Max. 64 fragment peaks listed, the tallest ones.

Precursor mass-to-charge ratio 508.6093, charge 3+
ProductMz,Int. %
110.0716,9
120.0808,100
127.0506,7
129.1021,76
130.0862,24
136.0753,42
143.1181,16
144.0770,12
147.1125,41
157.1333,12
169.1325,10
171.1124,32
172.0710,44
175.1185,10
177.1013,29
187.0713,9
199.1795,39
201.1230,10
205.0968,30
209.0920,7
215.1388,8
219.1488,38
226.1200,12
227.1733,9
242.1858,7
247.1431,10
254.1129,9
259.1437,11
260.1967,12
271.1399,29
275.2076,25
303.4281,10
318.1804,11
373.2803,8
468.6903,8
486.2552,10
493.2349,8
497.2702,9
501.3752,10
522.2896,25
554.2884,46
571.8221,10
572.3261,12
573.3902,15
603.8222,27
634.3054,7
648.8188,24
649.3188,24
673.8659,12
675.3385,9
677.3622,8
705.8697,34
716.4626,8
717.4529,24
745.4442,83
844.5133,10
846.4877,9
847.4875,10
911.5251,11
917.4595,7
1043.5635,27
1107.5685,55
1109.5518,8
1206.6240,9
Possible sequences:
1. IGFVGGM(+15.99)ESELIKK (0.99)
PTMs: oxidation on M7 | Molecular formula: C68H114N16O21S | Share of listed intensity explained: 46% | Cleavages seen: 10 of 13 | Taxon: Bacillus atrophaeus | Measured neutral mass: 1522.806 Da | Residues the ladder does not order: S9-E10
What each peak is: 120.0808 [Imm-F], 129.1021 [y1-H2O], 130.0862 [y1-NH3], 143.1181 [a2], 147.1125 [y1], 171.1124 [b2], 275.2076 [y2], 318.1804 [b3], 497.2702 [y8++], 501.3752 [y4], 522.2896 [y10-CH4SO++], 554.2884 [y10++], 571.8221 [y11-CH4SO++], 572.3261 [y11-CH4SO++ M+1], 603.8222 [y11++], 673.8659 [y13-CH4SO++], 677.3622 [y12++], 705.8697 [y13++], 717.4529 [y6], 846.4877 [y7], 1107.5685 [y10]

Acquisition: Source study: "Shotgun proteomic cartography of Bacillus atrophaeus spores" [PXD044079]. In terms of species, the sample is from Bacillus atrophaeus ATCC 9372. Sample conditions: strain: ATCC 9372; material: spores; extract: SDS-PAGE single band, trypsin digest. The protease used was trypsin. Instrument | Q Exactive HF.